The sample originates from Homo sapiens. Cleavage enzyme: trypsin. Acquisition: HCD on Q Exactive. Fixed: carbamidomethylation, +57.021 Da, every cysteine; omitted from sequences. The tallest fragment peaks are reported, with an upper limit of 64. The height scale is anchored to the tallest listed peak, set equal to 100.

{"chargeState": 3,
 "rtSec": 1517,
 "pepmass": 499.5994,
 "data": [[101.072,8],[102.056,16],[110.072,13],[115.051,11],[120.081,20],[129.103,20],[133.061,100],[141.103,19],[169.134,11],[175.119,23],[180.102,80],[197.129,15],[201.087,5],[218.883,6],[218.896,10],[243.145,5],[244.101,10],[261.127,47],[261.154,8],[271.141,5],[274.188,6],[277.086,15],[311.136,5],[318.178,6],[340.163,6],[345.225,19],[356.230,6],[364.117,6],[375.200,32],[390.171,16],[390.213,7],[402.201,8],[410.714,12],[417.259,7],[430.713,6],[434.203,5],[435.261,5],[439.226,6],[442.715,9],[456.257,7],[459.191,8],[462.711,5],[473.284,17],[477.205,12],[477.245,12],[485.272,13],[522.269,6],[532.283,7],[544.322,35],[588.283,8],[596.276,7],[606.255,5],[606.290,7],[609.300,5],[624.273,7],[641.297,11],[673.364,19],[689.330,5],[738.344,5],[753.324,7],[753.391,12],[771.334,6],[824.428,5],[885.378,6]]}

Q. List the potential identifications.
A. K[GG]LEPGGGAEAQAVR, 0.99

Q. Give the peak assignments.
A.
mz,ion
544.322,y5
175.119,y1
345.225,y3
673.364,y6
473.284,y4
102.056,immonium E
485.272,b3
753.391,b7
101.072,immonium Q
456.257,y4-NH3
356.230,b2
274.188,y2
340.163,int(PGGGA)
824.428,b8
271.141,int(AQA)

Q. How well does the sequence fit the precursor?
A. Against the calculated m/z of 499.5987, the error is +1.4 ppm.

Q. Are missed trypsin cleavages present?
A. None present.

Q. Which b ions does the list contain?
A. b2, b3, b7 and b8.